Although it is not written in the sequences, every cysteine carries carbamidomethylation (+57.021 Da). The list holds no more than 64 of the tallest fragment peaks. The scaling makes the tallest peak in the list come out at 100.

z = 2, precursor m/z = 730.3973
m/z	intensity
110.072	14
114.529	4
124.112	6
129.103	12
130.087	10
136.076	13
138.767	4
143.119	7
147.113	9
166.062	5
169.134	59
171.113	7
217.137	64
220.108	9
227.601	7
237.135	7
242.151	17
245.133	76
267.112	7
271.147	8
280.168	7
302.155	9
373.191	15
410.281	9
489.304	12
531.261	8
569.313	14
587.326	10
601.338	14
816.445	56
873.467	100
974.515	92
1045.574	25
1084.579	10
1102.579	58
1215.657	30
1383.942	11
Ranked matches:
1. LMLGATGPTETQIK, probability 99%
Formula: C63H110N16O21S | Bonds covered: 7 of 13 | Protein match: Protein Z-dependent protease inhibitor (SERPINA10, Q9UK55) | Location: 112-125 | Organism: Homo sapiens | Neutral mass: 1458.780 Da | Stretches of unproven order: L1-M2, G4-A5, P8-E10, T11-I13
Peak labels:
147.11  y1
489.30  y4
816.45  y7
873.47  y8
974.52  y9
1102.58  y11
1215.66  y12
245.13  b2
587.33  b6
129.10  y1-H2O
130.09  y1-NH3
1084.58  y11-H2O
569.31  b6-H2O
217.14  a2
143.12  internal LG-CO
171.11  internal LG
242.15  internal QI
302.16  internal MLG
373.19  internal MLGA

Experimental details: The sample was taken from Homo sapiens. Frag. method: HCD.